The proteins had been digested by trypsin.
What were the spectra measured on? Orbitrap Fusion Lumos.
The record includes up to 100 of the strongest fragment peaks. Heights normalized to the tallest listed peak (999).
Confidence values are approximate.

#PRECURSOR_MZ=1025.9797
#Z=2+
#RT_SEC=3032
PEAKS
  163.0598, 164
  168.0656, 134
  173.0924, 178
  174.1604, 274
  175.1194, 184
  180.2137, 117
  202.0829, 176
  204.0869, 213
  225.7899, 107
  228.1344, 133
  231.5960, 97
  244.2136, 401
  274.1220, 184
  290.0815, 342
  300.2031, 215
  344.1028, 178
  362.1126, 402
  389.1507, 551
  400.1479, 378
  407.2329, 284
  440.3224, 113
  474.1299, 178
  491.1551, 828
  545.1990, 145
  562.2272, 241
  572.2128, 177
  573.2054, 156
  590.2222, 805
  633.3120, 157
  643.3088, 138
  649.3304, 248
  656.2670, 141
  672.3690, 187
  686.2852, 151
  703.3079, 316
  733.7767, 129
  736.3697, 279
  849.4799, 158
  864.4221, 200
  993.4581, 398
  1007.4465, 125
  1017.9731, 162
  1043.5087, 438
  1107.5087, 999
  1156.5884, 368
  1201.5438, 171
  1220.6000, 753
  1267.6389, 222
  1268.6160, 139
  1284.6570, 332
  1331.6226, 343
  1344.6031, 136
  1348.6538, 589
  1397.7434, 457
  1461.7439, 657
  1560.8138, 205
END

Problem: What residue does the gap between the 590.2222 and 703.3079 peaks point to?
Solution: Observed difference: 113.0857. Matching residue: leucine or isoleucine (L/I). Residue mass: 113.0841.

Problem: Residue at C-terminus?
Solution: K (lysine).

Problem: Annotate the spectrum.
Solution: 202.0829 -> b2, 228.1344 -> internal LN, 290.0815 -> internal C[+57.0215]E, 344.1028 -> b3-H2O, 362.1126 -> b3, 389.1507 -> internal C[+57.0215]EV, 407.2329 -> y3, 474.1299 -> b4-NH3, 491.1551 -> b4, 562.2272 -> a5, 572.2128 -> b5-H2O, 573.2054 -> b5-NH3, 590.2222 -> b5, 649.3304 -> y5, 672.3690 -> y6-CH4SO, 686.2852 -> b6-NH3, 703.3079 -> b6, 736.3697 -> y6, 864.4221 -> y7, 993.4581 -> y8, 1043.5087 -> y9-CH4SO, 1107.5087 -> y9, 1156.5884 -> y10-CH4SO, 1220.6000 -> y10, 1284.6570 -> y11-CH4SO, 1331.6226 -> y11-NH3, 1348.6538 -> y11, 1397.7434 -> y12-CH4SO, 1461.7439 -> y12, 1560.8138 -> y13

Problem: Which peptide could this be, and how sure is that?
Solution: NSC[+57.0215]EVIQLNEQSNQM[+15.9949]IK
Match probability: 0.99
Other candidates: none

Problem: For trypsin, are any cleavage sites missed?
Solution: None.